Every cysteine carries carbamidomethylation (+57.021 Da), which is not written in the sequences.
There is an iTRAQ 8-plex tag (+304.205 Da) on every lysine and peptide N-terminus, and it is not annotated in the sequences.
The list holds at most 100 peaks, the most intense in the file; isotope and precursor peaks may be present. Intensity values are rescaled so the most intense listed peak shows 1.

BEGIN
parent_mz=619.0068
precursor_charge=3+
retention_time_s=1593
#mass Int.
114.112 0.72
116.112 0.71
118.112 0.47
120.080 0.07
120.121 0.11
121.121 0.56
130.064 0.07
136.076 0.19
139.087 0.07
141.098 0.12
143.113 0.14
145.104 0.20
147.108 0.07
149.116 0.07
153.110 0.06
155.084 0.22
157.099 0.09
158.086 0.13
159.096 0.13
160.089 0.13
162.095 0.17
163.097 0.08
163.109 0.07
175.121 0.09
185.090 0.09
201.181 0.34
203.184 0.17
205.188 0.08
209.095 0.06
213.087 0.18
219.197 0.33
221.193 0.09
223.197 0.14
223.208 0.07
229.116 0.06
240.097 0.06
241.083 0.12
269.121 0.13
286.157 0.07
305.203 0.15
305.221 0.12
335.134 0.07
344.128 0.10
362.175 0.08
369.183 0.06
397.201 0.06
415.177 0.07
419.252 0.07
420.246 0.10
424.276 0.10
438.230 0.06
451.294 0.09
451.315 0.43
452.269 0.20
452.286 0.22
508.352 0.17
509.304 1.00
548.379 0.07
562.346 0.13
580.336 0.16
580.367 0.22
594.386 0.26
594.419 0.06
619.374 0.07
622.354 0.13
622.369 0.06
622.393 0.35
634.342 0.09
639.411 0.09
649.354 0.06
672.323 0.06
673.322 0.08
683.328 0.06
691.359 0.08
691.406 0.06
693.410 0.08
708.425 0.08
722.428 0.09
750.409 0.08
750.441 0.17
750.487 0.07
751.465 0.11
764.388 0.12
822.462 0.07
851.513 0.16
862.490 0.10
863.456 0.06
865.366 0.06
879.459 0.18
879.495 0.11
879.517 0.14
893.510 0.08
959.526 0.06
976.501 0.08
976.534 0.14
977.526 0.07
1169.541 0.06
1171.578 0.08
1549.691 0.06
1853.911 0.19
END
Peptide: FGIQEPGNQEK
Confidence in the match: 99%
Elemental formula: C68[13C]14H131N21[15N]2O25
Backbone bonds with an ion: 10 of 10
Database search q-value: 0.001
Precursor neutral mass: 1853.999 Da
Order not shown by the fragments: none
Annotation: 114.112 reporter ion, 116.112 reporter ion, 118.112 reporter ion, 120.121 reporter ion, 121.121 reporter ion, 451.315 y1, 452.286 b1, 509.304 b2, 562.346 y2-H2O, 580.367 y2, 594.386 a3, 622.393 b3, 691.406 y3-NH3, 708.425 y3, 750.441 b4, 822.462 y4, 879.495 b5, 959.526 b6-NH3, 976.534 b6

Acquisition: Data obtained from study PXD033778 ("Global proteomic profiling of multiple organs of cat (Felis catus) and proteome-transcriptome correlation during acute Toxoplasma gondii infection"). In terms of species, the sample is from Felis catus. The sample: time: 7 days post-infection. The protease used was trypsin. Instrument for these spectra: TripleTOF 5600.